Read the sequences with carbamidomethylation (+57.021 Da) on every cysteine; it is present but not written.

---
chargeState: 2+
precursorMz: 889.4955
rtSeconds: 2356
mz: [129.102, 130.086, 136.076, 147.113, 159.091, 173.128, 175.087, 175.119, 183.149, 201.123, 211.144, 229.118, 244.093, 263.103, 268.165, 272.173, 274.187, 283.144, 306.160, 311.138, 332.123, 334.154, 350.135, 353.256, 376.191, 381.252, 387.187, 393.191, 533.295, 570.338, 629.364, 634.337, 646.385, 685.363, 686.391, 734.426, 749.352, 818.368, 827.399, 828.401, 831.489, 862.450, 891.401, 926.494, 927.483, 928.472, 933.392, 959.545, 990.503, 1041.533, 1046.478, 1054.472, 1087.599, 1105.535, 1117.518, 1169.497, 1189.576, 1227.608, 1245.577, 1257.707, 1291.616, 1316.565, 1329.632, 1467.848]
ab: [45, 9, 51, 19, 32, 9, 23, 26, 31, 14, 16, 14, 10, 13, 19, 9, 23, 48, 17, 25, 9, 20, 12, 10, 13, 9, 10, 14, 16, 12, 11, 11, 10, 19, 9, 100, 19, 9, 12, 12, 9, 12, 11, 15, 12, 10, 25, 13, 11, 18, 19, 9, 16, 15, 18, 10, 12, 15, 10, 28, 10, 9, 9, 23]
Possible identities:
1. YFPLGLQEALLKEEK	0.90
Formula: C84H132N18O24
Theoretical neutral mass: 1776.9662 Da
Mass error: +5.8 ppm
Peak labels:
  147.11 y1
  533.30 y4
  646.39 y5
  959.55 y8
  1087.60 y9
  1257.71 y11
  629.36 y11++
  1467.85 y13
  734.43 y13++
  311.14 b2
  129.10 y1-H2O
  130.09 y1-NH3
  387.19 y3-H2O
  283.14 a2
  268.17 int PLG
  381.25 int PLGL
  136.08 Y immonium
Probably co-isolated: FDSLFDYGNELDDTK, 2+, precursor 889.89. Ions: b2 263.10, b3 350.14, y9 1054.47, y10 1169.50, y11 1316.57

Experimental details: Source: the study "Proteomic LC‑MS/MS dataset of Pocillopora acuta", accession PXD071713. The sample was sourced from Pocillopora acuta. The digesting enzyme was trypsin. Acquisition details: instrument Q Exactive HF, fragmentation HCD.